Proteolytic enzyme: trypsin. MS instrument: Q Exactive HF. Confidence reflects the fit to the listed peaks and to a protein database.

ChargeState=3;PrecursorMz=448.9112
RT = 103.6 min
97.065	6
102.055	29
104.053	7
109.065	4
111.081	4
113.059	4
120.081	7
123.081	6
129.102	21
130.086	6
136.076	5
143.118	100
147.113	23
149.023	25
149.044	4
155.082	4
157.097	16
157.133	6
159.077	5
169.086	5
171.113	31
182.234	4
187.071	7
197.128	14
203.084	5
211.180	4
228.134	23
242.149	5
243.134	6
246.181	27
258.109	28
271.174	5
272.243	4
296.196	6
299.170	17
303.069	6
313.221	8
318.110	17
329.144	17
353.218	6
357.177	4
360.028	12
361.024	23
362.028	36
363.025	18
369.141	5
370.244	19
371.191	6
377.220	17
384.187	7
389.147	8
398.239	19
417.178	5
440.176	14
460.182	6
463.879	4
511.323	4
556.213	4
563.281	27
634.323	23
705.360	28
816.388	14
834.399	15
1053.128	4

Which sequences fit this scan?
GLVGAIEAADAMVK - confident

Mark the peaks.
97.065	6 [unassigned]
102.055	29 [imm E]
104.053	7 [imm M]
109.065	4 [unassigned]
111.081	4 [unassigned]
113.059	4 [unassigned]
120.081	7 [unassigned]
123.081	6 [unassigned]
129.102	21 [y1-H2O+]
130.086	6 [y1-NH3+]
136.076	5 [unassigned]
143.118	100 [a2+]
147.113	23 [y1+]
149.023	25 [unassigned]
149.044	4 [unassigned]
155.082	4 [unassigned]
157.097	16 [unassigned]
157.133	6 [unassigned]
159.077	5 [unassigned]
169.086	5 [unassigned]
171.113	31 [b2+]
182.234	4 [unassigned]
187.071	7 [unassigned]
197.128	14 [unassigned]
203.084	5 [unassigned]
211.180	4 [unassigned]
228.134	23 [internal-VGA]
242.149	5 [internal-GAI]
243.134	6 [unassigned]
246.181	27 [y2+]
258.109	28 [internal-AAD]
271.174	5 [unassigned]
272.243	4 [unassigned]
296.196	6 [unassigned]
299.170	17 [unassigned]
303.069	6 [unassigned]
313.221	8 [unassigned]
318.110	17 [internal-DAM]
329.144	17 [internal-AADA]
353.218	6 [unassigned]
357.177	4 [unassigned]
360.028	12 [unassigned]
361.024	23 [unassigned]
362.028	36 [unassigned]
363.025	18 [unassigned]
369.141	5 [unassigned]
370.244	19 [a5+]
371.191	6 [internal-GAIE]
377.220	17 [y3+]
384.187	7 [unassigned]
389.147	8 [internal-ADAM]
398.239	19 [b5+]
417.178	5 [internal-DAMV]
440.176	14 [unassigned]
460.182	6 [unassigned]
463.879	4 [unassigned]
511.323	4 [b6+]
556.213	4 [unassigned]
563.281	27 [y5+]
634.323	23 [y6+]
705.360	28 [y7+]
816.388	14 [y8-H2O+]
834.399	15 [y8+]
1053.128	4 [unassigned]